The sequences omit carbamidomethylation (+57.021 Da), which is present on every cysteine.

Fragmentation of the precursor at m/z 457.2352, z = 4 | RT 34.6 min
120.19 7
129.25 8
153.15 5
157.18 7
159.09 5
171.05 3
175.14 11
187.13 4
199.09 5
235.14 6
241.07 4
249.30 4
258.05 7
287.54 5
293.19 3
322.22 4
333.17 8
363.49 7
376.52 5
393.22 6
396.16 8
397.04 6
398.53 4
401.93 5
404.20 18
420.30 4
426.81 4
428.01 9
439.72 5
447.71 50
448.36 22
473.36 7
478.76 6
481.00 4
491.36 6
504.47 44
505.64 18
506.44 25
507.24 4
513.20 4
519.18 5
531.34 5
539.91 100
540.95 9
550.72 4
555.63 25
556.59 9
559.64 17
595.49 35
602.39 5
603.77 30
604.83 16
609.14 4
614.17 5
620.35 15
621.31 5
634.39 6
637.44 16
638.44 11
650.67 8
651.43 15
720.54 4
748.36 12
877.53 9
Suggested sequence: KGFASEQAISREEAFR 0.99
PTMs: none; Theoretical neutral mass: 1824.9119 Da; Share of listed intensity explained: 45%; Bond coverage: 11 of 15; Residues the ladder does not order: K1-F3, S10-R11
Assignments: 539.91 is y9++, 447.71 is y7++, 504.47 is y8++, 603.77 is y10++, 404.20 is b4, 620.35 is b6, 651.43 is y5, 748.36 is b7, 175.14 is y1, 333.17 is b3, 120.19 is immonium F, 393.22 is y3, 491.36 is b5, 602.39 is b6-H2O, 621.31 is b6 isotope, 322.22 is y2

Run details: The sample was obtained from Methylorubrum extorquens PA1. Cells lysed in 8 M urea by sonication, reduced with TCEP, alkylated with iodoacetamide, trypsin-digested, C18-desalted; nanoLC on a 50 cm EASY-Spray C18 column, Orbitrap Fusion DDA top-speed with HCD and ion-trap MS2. Experimental condition: strain: PA1; material: bacterial cells. The protease here was trypsin. Fragmentation by HCD; spectra measured on Orbitrap Fusion. Fragment masses are of low resolution, good to about 0.5 m/z.